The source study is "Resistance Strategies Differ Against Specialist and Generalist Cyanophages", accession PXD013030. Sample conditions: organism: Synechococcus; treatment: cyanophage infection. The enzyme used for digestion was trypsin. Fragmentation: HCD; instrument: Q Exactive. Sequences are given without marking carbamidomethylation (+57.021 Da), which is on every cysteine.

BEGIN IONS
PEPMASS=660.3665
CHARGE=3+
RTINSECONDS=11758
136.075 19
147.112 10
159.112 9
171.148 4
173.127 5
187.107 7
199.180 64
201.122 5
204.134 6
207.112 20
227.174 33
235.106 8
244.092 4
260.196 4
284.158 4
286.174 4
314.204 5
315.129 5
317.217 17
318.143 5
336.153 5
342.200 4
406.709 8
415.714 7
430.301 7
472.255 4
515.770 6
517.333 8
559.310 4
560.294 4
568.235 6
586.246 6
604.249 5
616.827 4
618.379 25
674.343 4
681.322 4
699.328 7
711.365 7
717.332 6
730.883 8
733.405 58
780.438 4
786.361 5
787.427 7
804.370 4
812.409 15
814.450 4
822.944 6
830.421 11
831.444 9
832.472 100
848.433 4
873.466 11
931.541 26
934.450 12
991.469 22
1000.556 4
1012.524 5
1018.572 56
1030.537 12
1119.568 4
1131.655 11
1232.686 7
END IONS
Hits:
1. LISSSASTTLSVVDTSIGIK (confident)
Modifications: none; Error: -2.9 ppm
Marked peaks:
ion	m/z
y8	832.472
a2	199.180
y7	733.405
y10	1018.572
b2	227.174
y9	931.541
y6	618.379
y3	317.217
b11-H2O	1030.537
y11	1131.655
b9-H2O	830.421
y1	147.112
y3^2	159.112
y5	517.333
y4	430.301
SV internal	187.107
b3	314.204
IS-CO internal	173.127
IS internal	201.122
b9	848.433
SVV internal	286.174
b6	559.310
y2	260.196
y10-H2O	1000.556